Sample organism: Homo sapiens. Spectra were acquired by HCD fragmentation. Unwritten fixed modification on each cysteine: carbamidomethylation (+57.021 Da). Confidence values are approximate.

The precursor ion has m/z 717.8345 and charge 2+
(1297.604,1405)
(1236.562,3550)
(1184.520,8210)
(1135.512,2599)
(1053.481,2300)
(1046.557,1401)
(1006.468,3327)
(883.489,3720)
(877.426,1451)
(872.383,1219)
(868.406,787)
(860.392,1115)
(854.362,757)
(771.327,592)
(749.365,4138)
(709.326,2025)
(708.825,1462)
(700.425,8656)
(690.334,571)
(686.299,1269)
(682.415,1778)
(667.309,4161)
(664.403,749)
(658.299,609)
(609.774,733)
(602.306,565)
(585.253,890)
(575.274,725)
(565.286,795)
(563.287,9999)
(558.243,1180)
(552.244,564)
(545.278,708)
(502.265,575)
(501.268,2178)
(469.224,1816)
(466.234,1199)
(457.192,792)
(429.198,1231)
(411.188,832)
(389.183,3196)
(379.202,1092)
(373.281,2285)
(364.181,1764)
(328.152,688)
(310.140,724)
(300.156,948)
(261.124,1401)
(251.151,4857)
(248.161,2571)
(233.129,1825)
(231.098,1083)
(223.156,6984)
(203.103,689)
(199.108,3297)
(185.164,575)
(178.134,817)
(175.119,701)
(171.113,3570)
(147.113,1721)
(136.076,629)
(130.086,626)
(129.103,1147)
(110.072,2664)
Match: TPTEEQWPSMTK, probability 99%
PTMs: none; Molecular formula: C62H95N15O22S; Calculated mass: 1433.6497 Da; Source protein: Cyclin-dependent kinase 5 (CDK5, Q00535)
Fragment ions:
129.10 y1-H2O
130.09 y1-NH3
147.11 y1
171.11 a2
199.11 b2
203.10 int. TE-CO
231.10 int. TE
248.16 y2
300.16 b3
310.14 int. PTE-H2O
328.15 int. PTE
379.20 y3
411.19 b4-H2O
429.20 b4
457.19 int. PTEE
466.23 y4
545.28 y5-H2O
558.24 b5
563.29 y5
585.25 int. PTEEQ
609.77 y10-H2O(2+)
658.30 y11-H2O(2+)
667.31 y11(2+)
686.30 b6
708.83 p-H2O(2+)
709.33 p-NH3(2+)
749.37 y6
771.33 int. PTEEQW
854.36 b7-H2O
860.39 y7-NH3
872.38 b7
877.43 y7
1006.47 y8
1135.51 y9
1236.56 y10